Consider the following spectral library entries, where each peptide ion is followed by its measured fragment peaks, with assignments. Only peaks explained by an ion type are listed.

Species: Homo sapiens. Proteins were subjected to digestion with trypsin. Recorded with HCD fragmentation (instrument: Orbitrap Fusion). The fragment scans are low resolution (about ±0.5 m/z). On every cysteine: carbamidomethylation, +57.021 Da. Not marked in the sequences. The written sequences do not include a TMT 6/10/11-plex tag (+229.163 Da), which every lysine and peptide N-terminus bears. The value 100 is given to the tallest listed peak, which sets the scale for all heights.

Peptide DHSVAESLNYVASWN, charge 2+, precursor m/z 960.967
  159.1	64 "immonium W"
  301.1	24 "y2-H2O"
  345.1	34 "b1"
  482.4	26 "b2"
  535.0	24 "b8++"
  569.3	74 "b3"
  591.9	89 "b9++"
  640.4	26 "a4"
  650.5	28 "b4-H2O"
  668.5	79 "b4"
  739.5	41 "y6 or b5"
  868.5	78 "b6"
  937.7	25 "b7-H2O"
  955.7	38 "b7"
  1050.7	31 "b8-H2O"
  1068.7	30 "b8"
  1182.8	100 "y10 or b9"
  1345.9	28 "b10"
How sure: firm, 99%

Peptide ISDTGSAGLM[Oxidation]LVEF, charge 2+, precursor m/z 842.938
  166.1	11 "y1"
  295.2	3 "y2"
  343.4	4 "b1"
  376.4	4 "y3-H2O"
  507.2	3 "y4"
  545.3	12 "b3"
  646.5	8 "b4"
  703.4	9 "b5"
  772.6	14 "b6-H2O"
  790.5	22 "b6"
  833.6	7 "a7"
  861.6	23 "b7"
  900.6	7 "b8-H2O"
  918.6	100 "b8"
  919.6	8 "b8 13C"
  1013.8	2 "b9-H2O"
  1031.7	51 "b9"
  1032.7	4 "b9 13C"
  1178.8	24 "b10"
  1291.9	7 "b11"
How sure: firm, 99%

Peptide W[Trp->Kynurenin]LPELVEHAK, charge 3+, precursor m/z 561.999
  292.8	54 "y3++"
  357.3	15 "y4++"
  359.4	10 "y1-NH3"
  376.4	86 "y1"
  377.4	13 "y1 13C"
  420.3	24 "b1"
  436.8	11 "b5++"
  447.4	100 "y2"
  448.4	14 "y2 13C"
  463.5	8 "y6++"
  477.4	7 "b6-H2O++"
  505.4	12 "a2"
  533.4	63 "b2"
  534.4	28 "b2 13C"
  584.4	57 "y3"
  585.4	7 "y3 13C"
  695.5	11 "y4-H2O"
  713.5	35 "y4"
  714.5	10 "y4 13C"
  731.6	9 "a4"
  759.5	78 "b4"
  760.5	23 "b4 13C"
  812.6	12 "y5"
  872.6	61 "b5"
  873.7	20 "b5 13C"
  971.8	19 "b6"
  1100.8	29 "b7"
  1101.8	9 "b7 13C"
How sure: good, 90%

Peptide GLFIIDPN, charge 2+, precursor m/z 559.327
  120.2	12 "immonium F"
  133.1	8 "y1"
  213.1	23 "y2-NH3"
  230.1	100 "y2"
  345.3	14 "y3"
  372.4	9 "a2"
  400.4	20 "b2"
  519.4	11 "a3"
  547.4	68 "b3"
  548.3	5 "b3 13C"
  632.6	12 "a4"
  660.5	56 "b4"
  661.5	3 "b4 13C"
  745.6	5 "a5"
  773.6	14 "b5"
  888.7	55 "b6"
How sure: firm, 99%